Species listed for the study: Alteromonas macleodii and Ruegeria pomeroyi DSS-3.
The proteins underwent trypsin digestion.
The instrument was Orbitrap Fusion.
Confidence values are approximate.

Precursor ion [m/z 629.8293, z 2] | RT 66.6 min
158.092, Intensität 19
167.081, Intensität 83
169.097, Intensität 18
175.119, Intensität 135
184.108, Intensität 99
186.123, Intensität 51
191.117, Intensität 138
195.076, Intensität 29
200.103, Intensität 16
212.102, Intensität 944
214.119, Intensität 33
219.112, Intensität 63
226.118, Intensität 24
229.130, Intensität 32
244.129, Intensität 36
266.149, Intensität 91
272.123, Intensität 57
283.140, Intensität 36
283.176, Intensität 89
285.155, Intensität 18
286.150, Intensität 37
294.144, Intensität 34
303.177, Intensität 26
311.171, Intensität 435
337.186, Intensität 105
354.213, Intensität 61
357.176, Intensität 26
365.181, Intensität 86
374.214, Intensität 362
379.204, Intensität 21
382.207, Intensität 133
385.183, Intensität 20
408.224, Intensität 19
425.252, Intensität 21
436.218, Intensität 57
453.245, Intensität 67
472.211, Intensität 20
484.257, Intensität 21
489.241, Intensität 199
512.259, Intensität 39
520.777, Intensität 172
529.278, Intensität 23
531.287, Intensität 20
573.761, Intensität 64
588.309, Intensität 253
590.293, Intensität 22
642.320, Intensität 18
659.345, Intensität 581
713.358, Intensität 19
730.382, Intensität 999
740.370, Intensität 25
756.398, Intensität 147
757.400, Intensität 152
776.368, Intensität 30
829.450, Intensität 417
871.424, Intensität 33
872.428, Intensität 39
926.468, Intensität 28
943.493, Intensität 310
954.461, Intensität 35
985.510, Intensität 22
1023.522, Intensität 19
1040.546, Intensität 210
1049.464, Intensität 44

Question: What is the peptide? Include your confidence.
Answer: FAPNVAAVDAQR - 0.99

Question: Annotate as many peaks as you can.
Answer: y1+ 175.119, y2+ 303.177, y3+ 374.214, y4+ 489.241, y5+ 588.309, y6+ 659.345, y7+ 730.382, y8+ 829.450, y9+ 943.493, y10+ 1040.546, y10++ 520.777, b2+ 219.112, b5+ 529.278, y1-NH3+ 158.092, y2-NH3+ 286.150, y4-NH3+ 472.211, y6-NH3+ 642.320, y7-NH3+ 713.358, y9-NH3+ 926.468, y10-NH3+ 1023.522, a2+ 191.117, int(AP) 169.097, int(PN-CO) 184.108, int(NV-CO) 186.123, int(AQ) 200.103, int(PN) 212.102, int(NV) 214.119, int(APN) 283.140, int(NVA) 285.155, int(PNV) 311.171, int(AAVD) 357.176, int(APNV) 382.207, int(PNVAA) 453.245

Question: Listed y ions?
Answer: y1, y2, y3, y4, y5, y6, y7, y8, y9 and y10.

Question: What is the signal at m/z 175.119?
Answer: m/z 175.119: y1+, the last residue (R), charge 1+.

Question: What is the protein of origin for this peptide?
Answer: CobW (SPO2862, Q5LPI6, Ruegeria pomeroyi), residues 144 to 155.